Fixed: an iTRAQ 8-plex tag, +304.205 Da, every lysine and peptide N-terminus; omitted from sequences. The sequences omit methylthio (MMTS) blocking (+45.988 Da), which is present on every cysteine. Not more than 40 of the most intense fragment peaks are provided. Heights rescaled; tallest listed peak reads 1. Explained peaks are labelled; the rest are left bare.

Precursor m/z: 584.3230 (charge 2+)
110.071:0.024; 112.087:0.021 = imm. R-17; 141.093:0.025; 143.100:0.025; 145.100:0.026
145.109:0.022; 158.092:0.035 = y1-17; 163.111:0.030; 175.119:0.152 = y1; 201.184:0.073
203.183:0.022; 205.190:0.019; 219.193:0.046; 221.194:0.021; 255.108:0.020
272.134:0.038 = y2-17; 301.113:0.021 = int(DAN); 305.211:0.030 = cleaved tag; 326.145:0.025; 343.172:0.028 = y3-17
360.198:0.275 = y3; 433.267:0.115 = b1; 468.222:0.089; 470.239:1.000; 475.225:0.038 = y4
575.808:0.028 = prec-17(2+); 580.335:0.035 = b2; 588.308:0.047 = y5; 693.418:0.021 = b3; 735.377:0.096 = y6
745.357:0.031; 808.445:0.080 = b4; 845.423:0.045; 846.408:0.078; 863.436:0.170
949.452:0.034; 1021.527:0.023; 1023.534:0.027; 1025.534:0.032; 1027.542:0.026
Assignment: QFLDANR
Conf.: almost certain, 99%
PTMs: only the fixed ones | Molecular formula: C44[13C]7H82N15[15N]O15 | Precursor error: -3.1 ppm | Explained intensity: 35% | Bond coverage: 5 of 6 | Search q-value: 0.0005 | Neutral mass: 1166.631 Da | Order not fixed by the main ion series: A5-N6

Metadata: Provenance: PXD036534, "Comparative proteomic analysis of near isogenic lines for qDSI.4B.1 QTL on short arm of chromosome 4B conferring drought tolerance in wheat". Biological source: Triticum aestivum. Proteolysis was carried out with trypsin. Tandem mass spectra were obtained on Q Exactive HF.